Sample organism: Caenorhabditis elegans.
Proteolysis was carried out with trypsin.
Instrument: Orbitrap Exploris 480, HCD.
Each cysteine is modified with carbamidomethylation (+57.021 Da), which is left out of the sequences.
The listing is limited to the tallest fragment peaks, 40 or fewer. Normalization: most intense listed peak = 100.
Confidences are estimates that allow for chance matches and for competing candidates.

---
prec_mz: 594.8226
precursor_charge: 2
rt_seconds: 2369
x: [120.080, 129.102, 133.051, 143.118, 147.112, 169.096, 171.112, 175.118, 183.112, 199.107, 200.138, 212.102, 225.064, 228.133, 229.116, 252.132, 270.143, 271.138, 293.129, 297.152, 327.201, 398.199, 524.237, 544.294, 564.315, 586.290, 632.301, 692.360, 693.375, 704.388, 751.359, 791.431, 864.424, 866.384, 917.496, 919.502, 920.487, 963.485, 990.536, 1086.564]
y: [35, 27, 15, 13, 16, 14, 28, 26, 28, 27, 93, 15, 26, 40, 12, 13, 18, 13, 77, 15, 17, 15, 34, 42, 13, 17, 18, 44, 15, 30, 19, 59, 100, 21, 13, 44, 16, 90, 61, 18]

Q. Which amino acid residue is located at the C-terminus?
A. R = arginine.

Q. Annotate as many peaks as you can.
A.
m/z 175.118: y1 +R
m/z 564.315: y4 +EFL
m/z 692.360: y5 +Q
m/z 791.431: y6 +V
m/z 919.502: y7 +Q
m/z 990.536: y8 +A
m/z 544.294: y9^2+ +P
m/z 199.107: b2 +TP
m/z 270.143: b3 +A
m/z 398.199: b4 +Q
m/z 252.132: b3-H2O
m/z 171.112: a2
m/z 297.152: int(PAQ)
m/z 120.080: immonium F

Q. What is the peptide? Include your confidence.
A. TPAQVQEFLR
Estimated confidence: near certain

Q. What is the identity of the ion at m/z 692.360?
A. The identity of the m/z 692.360 peak is y5: the last 5 residues (QEFLR), charge 1+.

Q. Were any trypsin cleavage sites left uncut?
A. Zero missed sites.

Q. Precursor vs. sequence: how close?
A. The calculated m/z comes out at 594.8222, for an error of +0.7 ppm.